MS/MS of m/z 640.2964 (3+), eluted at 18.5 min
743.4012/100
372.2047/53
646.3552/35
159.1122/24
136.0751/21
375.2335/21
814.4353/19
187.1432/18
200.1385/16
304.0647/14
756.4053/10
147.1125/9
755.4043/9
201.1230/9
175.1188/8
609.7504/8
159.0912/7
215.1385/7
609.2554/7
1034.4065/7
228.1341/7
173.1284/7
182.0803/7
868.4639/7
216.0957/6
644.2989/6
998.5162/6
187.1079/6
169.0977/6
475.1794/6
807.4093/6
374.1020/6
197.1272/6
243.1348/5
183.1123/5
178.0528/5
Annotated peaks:
y1+	175.12
y3+	375.23
y6+	646.36
y7+	743.40
y7++	372.20
y8+	814.44
b3+	216.10
b10+	1034.41
int(AP)	169.10
int(LS-CO)	173.13
int(LS-H2O)	183.11
int(LS)	201.12
Candidate sequences:
- TGGDVNVEM[+15.9949]DAAPGVDLSR [0.90]
Calculated monoisotopic mass: 1917.8738 Da
Share of listed intensity explained: 55%
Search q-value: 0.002
Source protein: Keratin, type I cytoskeletal 16 (KRT16, P08779)
Position in protein: 266-284
Measured neutral mass: 1917.867 Da
Peptide ends: one end was not made by the enzyme

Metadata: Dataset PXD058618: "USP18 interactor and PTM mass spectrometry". Species: Homo sapiens. Recorded for this sample: strain: HEK293T; material: cells (immunoprecipitate gel band); extract: anti-FLAG immunoprecipitation. Enzyme: trypsin. Acquisition: HCD on Q Exactive HF.